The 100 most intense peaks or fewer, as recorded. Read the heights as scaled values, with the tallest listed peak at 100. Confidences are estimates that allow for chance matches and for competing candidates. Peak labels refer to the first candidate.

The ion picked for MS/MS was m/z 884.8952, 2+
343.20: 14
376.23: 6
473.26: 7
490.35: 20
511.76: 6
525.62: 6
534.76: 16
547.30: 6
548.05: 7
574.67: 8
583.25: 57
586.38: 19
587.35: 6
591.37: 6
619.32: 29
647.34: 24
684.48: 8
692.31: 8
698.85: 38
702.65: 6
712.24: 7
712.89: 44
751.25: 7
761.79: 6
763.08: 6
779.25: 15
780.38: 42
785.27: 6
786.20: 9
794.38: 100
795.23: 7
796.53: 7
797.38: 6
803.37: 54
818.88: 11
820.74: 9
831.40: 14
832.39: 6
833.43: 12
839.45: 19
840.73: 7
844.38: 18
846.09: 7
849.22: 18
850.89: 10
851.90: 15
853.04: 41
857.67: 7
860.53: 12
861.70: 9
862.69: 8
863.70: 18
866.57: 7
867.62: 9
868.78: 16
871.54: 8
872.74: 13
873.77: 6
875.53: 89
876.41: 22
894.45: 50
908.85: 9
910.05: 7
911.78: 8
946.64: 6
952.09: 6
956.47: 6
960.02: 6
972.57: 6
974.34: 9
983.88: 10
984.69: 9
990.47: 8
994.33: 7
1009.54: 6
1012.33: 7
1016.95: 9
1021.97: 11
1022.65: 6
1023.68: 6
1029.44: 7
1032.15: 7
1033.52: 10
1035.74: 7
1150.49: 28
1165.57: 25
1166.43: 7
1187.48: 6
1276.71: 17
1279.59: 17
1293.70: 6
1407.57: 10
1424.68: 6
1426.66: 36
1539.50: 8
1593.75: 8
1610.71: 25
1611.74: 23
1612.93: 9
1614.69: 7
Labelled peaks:
794.38 b10(2+)
875.53 y6
583.25 b7(2+)
894.45 b5
712.89 b9(2+)
1426.66 y10
619.32 b3
1150.49 y8
1165.57 b7
647.34 b8(2+)
876.41 y6 isotope
490.35 b2
586.38 y4-H2O
1279.59 y9
1276.71 b8-NH3
779.25 b4
343.20 b1
1033.52 b6-NH3
1407.57 b9-NH3
990.47 y7
1166.43 b7 isotope
866.57 a5
1293.70 b8
1022.65 a6
591.37 a3
972.57 y7-H2O
1424.68 b9
Rank 1: [TMT6plex]-LFEC[Carbamidomethyl]DRDQMYY [99%]
Modified residues: a TMT 6/10/11-plex tag on the N-terminus and carbamidomethylation on C4 | Matched intensity: 46% | Cleavages seen: 9 of 10 | Source protein: Leucine-rich PPR motif-containing protein, mitochondrial (Lrpprc, Q5SGE0) | Taxon: Rattus norvegicus | Residues whose order the peaks leave open: R6-D7

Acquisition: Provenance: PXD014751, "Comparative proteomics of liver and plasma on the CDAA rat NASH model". Sample: Rattus norvegicus. Conditions of this sample: strain: Han Wistar (RjHan:WI); time: 12 weeks on diet; diet: CDAA and CSAA animals mixed in one TMT plex. Protease used: trypsin. Fragmentation was carried out by CID, with Orbitrap Fusion Lumos as the instrument. Fragment masses are of low resolution, good to about 0.5 m/z.